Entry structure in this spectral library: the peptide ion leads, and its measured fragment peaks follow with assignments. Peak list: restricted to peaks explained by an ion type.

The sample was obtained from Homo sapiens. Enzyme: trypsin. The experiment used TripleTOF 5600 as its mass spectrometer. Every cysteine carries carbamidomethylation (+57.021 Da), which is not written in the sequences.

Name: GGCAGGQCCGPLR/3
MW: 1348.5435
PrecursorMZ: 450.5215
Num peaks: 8
175.118 33 y1
275.080 78 b3
442.273 100 y4
502.730 33 y9++
588.229 27 b7
745.298 17 y6-NH3
748.253 16 b8
762.335 95 y6
ID confidence: 0.98

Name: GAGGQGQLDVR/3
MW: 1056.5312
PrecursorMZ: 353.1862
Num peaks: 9
86.098 40 Imm-L/I
101.072 31 a2
129.066 31 b2
274.189 100 y2
344.189 67 y6++
389.217 76 y3
502.304 100 y4
670.357 27 y6-NH3
687.377 47 y6
ID confidence: 0.99

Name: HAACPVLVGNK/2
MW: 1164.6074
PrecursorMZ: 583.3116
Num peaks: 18
86.098 44 Imm-L/I
110.072 55 Imm-H
181.106 34 a2
280.137 54 b3
310.211 45 int(PVL)
318.175 80 y3
417.238 50 y4
440.178 100 b4
530.327 40 y5
574.308 66 parent-H2O++
636.282 75 b6
726.437 40 y7
749.361 47 b7
848.420 40 b8
886.490 44 y8
905.450 36 b9
957.508 100 y9
1028.541 70 y10
ID confidence: 0.99

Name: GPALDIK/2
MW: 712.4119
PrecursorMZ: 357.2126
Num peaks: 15
84.082 5 Imm-K-NH3
86.097 8 Imm-L/I
127.086 22 a2
129.102 20 y1-H2O
147.112 9 y1
155.082 15 b2
226.118 10 b3
242.187 4 y2-H2O
260.198 52 y2
300.158 14 int(ALD)
328.707 15 y6++
375.226 10 y3
454.227 15 b5
488.312 22 y4
559.346 100 y5
ID confidence: 0.99